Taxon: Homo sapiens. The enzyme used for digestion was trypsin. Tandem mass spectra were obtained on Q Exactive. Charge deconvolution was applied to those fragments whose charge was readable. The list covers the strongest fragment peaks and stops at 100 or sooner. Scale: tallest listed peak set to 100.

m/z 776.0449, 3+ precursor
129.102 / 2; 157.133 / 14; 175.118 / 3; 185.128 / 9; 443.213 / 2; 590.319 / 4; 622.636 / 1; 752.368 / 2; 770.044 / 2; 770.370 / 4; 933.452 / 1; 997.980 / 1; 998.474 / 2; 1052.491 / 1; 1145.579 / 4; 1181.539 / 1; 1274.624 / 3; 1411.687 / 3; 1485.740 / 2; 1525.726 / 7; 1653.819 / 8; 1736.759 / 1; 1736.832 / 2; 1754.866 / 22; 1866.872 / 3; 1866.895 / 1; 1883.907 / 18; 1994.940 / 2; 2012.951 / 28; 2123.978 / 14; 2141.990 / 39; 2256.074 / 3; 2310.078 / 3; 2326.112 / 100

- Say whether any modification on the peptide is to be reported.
  None.

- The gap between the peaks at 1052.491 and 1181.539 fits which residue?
  The gap comes to 129.048. The residue that fits is glutamate (E), residue mass 129.043.

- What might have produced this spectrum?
  ALEEETKNHEAQIQDMRQR, 99%

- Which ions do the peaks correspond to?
  2326.112 → parent
2141.990 → y17
2012.951 → y16
1754.866 → y14
1883.907 → y15
2123.978 → y17-H2O
157.133 → a2
185.128 → b2
1653.819 → y13
1525.726 → y12
1145.579 → y9
590.319 → y4
770.370 → parent-NH3^3
1411.687 → y11
1274.624 → y10
175.118 → y1
443.213 → b4
1994.940 → y16-H2O
752.368 → y18^3
998.474 → y16-NH3^2
770.044 → parent-H2O^3
1866.895 → y15-NH3
997.980 → y16-H2O^2
933.452 → y15-H2O^2
1181.539 → b10
1052.491 → b9